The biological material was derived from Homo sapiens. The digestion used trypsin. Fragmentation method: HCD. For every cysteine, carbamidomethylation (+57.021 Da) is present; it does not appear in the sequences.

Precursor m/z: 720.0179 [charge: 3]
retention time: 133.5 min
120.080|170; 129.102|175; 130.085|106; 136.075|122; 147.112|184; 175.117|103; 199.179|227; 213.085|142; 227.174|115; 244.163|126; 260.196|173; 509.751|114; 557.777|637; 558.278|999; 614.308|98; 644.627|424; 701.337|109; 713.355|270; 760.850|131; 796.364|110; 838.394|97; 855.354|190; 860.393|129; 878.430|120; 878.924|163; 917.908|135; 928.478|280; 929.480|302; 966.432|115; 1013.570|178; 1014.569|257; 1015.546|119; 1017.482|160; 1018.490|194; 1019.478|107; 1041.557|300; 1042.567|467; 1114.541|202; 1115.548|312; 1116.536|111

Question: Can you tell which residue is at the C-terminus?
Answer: Lysine (K)

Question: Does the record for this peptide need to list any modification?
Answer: No modifications to list.

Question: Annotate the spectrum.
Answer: 147.112 (y(1) +K); 614.308 (y(6)); 701.337 (y(7) +S); 838.394 (y(8) +H); 1114.541 (y(10) +YL); 557.777 (y(10)++); 760.850 (y(14)++); 796.364 (y(15)++ +A); 860.393 (y(17)++ +GA); 917.908 (y(18)++ +D); 966.432 (y(19)++ +P); 644.627 (y(19)+++); 227.174 (b(2) +LL); 129.102 (y(1)-H2O); 130.085 (y(1)-NH3); 199.179 (a(2)); 120.080 (imm. F); 136.075 (imm. Y)

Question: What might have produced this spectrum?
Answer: LLPDGAADGSFYLHSPEGPSK (very high)